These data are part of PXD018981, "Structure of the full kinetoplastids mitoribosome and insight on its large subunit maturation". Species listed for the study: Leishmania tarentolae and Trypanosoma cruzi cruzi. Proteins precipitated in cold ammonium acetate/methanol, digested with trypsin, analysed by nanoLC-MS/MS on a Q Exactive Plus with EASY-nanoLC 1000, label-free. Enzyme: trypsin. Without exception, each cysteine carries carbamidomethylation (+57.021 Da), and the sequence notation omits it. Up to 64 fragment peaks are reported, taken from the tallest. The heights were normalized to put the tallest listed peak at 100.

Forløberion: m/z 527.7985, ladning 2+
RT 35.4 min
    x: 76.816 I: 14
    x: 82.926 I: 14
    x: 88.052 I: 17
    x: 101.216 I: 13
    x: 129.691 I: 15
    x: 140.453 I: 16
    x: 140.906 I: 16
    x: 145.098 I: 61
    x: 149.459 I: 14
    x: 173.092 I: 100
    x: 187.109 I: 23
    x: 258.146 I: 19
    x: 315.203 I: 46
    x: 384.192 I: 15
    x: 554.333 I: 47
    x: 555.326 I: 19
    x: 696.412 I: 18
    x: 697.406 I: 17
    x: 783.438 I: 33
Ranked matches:
1. TAVSAAPAAPAK (confidence 90%)
PTMs: none; Formula: C46H79N13O15; Theoretical neutral mass: 1053.5819 Da; Intensity explained: 67%; Backbone bonds with an ion: 5 of 11; From protein: Dihydrolipoamide acetyltransferase component of pyruvate dehydrogenase complex (LtaPh_3627200, A0A640KUM4); Residues: 204-215; Protein's organism: Leishmania tarentolae; Measured neutral mass: 1053.582 Da
Labelled peaks:
173.092	b(2)
145.098	a(2)
554.333	y(6)
315.203	y(3)
783.438	y(9)
187.109	internal VS
258.146	internal AVS
696.412	y(8)